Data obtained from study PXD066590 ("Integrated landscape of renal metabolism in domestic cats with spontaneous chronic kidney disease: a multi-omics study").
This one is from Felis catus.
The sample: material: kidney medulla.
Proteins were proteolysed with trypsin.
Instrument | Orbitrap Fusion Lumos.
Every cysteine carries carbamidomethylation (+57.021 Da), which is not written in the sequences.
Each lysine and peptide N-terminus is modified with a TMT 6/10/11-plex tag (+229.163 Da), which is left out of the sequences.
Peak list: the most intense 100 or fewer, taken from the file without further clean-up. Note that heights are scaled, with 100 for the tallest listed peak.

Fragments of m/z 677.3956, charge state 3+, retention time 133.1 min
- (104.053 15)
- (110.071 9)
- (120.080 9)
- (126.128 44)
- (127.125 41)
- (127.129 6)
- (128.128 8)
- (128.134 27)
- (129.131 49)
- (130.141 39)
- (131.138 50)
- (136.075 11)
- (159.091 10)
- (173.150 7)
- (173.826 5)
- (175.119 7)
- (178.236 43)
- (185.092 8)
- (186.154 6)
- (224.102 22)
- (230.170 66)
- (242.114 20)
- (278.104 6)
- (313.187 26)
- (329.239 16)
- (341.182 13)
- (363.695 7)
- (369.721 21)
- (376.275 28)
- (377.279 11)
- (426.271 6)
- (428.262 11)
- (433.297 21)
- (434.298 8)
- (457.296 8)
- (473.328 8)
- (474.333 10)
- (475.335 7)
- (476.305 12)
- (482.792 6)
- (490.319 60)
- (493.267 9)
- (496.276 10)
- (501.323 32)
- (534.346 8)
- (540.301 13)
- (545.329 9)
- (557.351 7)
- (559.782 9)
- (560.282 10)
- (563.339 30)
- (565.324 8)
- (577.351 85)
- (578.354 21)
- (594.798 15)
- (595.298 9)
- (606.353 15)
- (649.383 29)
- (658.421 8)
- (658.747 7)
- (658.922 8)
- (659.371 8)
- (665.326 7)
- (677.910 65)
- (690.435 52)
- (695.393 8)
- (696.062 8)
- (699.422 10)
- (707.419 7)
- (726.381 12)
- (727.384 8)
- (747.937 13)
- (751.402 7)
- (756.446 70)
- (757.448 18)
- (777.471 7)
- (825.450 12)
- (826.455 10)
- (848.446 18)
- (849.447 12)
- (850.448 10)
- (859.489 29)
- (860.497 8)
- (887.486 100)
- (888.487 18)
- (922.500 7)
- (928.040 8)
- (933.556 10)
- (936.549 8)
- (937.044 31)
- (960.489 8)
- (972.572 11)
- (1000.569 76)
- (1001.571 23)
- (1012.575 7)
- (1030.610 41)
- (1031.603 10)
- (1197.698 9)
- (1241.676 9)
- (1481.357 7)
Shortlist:
  GLTPTGMLPSGVLSGGK	0.99
Formula: C84[13C]8H158N20[15N]2O26S
Precursor mass error: +0.1 ppm
Share of listed intensity explained: 62%
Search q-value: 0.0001
Order not fixed by the main ion series: G1-T3, P4-T5, S10-G11
Annotation:
mz,ion
104.053,imm(M)
126.128,reporter ion
127.125,reporter ion
127.129,reporter ion
128.128,reporter ion
128.134,reporter ion
129.131,reporter ion
130.141,reporter ion
131.138,reporter ion
185.092,int. PS
224.102,int. PSG-H2O
230.170,intact tag
242.114,int. PSG
341.182,int. PSGV
376.275,y1
377.279,y1 iso1
433.297,y2
434.298,y2 iso1
473.328,a3
490.319,y3
501.323,b3
563.339,y10-H2O(2+)
577.351,y4
578.354,y4 iso1
690.435,y5
699.422,b5
756.446,b6
757.448,b6 iso1
859.489,a7
860.497,a7 iso1
887.486,b7
888.487,b7 iso1
933.556,y8
972.572,a8
1000.569,b8
1001.571,b8 iso1
1030.610,y9
1241.676,b11